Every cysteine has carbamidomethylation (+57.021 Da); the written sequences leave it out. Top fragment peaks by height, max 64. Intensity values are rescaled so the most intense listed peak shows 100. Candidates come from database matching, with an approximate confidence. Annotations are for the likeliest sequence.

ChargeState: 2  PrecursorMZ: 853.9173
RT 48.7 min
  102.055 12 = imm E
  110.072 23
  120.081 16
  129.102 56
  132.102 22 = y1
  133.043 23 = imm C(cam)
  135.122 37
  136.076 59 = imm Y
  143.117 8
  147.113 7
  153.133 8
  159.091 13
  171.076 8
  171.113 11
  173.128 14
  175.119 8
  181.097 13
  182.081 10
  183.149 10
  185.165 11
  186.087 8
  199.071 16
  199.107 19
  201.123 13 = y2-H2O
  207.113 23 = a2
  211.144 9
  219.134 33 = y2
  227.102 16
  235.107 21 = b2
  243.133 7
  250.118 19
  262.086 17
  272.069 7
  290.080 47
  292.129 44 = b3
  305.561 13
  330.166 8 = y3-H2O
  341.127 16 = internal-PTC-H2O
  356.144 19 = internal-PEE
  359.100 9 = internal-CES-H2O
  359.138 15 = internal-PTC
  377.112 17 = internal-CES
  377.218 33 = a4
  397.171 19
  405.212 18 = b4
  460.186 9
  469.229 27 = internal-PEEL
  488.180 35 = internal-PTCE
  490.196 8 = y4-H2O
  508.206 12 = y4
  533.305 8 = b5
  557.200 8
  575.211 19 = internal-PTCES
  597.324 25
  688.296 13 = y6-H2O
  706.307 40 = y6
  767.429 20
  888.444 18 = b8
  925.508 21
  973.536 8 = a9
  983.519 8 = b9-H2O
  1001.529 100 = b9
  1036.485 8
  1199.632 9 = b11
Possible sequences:
1. YAGLKPEELPTCESL - 0.99
Mods: only the fixed ones
Calculated mass: 1705.8233 Da
Precursor error: -1.9 ppm
Intensity explained: 56%
Bonds covered: 9 of 14
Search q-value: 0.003
Protein: Phosphoglycerate mutase 2 (Pgam2, O70250)
Species: Mus musculus
Neutral mass: 1705.820 Da
Residues whose order the peaks leave open: Y1-A2, P6-E8, P10-T11, C12-E13

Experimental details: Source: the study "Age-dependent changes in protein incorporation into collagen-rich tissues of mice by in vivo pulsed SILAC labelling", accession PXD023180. Sample source (organism): Mus musculus. Bone/cartilage: DTT/IAA, 4 M GuHCl, trypsin; plasma and cryomilled skin: urea/SDS extraction, methanol/chloroform precipitation, trypsin; C18 SPE. Nano-LC (50 cm EASY-Spray, 60 min gradient) on Orbitrap Fusion Lumos or Q Exactive HF. Digestion: trypsin. Fragment ions were generated by HCD.